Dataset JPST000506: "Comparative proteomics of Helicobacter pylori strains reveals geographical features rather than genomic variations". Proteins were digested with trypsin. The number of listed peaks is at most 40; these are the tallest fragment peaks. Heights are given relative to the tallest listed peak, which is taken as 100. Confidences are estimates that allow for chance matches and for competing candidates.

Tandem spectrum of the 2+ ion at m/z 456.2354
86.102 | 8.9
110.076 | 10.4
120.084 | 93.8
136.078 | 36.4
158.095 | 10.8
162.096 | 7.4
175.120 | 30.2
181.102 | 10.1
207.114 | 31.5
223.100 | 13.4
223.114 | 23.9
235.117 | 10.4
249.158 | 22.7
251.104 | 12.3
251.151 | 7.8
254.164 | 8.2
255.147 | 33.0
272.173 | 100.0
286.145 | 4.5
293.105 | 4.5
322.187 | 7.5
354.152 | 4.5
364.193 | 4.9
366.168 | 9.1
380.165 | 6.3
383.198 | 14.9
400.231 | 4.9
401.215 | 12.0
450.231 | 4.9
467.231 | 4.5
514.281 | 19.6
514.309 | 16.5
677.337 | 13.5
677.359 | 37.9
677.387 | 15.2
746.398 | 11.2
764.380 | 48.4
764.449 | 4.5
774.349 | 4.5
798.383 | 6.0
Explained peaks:
* 175.120 = y1
* 272.173 = y2
* 401.215 = y3
* 677.359 = y5
* 158.095 = y1-NH3
* 254.164 = y2-H2O
* 255.147 = y2-NH3
* 383.198 = y3-H2O
* 380.165 = b3-H2O
* 207.114 = a2
* 251.104 = int SY
* 120.084 = immonium F
* 136.078 = immonium Y
Candidates:
1) FSYIEPR 99%
Modifications: none
Theoretical neutral mass: 910.4549 Da
Precursor error: +1.5 ppm
Explained intensity: 58%
Bond coverage: 4 of 6
Neutral mass: 910.456 Da
Order not fixed by the main ion series: F1-S2, Y3-I4